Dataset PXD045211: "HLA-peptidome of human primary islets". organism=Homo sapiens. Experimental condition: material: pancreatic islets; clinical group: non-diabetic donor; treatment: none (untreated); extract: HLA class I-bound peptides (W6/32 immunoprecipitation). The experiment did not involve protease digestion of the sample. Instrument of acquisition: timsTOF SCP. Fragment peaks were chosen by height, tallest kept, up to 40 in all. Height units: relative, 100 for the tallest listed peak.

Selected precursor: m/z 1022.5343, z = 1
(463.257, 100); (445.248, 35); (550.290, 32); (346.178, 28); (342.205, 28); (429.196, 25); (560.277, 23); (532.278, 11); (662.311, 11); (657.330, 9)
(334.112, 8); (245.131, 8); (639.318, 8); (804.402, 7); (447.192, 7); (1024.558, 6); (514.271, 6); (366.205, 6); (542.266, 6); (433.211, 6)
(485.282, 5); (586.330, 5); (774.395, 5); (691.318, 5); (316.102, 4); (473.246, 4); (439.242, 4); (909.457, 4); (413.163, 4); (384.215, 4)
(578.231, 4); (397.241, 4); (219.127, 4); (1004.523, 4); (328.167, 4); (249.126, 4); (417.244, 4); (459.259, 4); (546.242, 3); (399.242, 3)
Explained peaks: 245.131: internal-PF, 249.126: internal-FT, 316.102: internal-DMS-H2O, 328.167: internal-PFT-H2O, 334.112: internal-DMS, 342.205: b3, 346.178: internal-PFT, 366.205: y3, 433.211: internal-SPFT, 445.248: y4-H2O, 447.192: internal-LDMS, 463.257: y4, 473.246: b4, 532.278: y5-H2O, 542.266: b5-H2O, 550.290: y5, 560.277: b5, 639.318: b6-H2O, 657.330: b6, 804.402: b7, 1004.523: precursor-H2O
Putative peptide: ILDMSPFTV, 99%
Mods: none; Molecular formula: C47H75N9O14S; Monoisotopic mass: 1021.5154 Da; Error: +11.3 ppm; Bond coverage: 5 of 8; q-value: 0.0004; Species: Homo sapiens; Measured neutral mass: 1021.527 Da; Order not shown by the fragments: I1-D3, T8-V9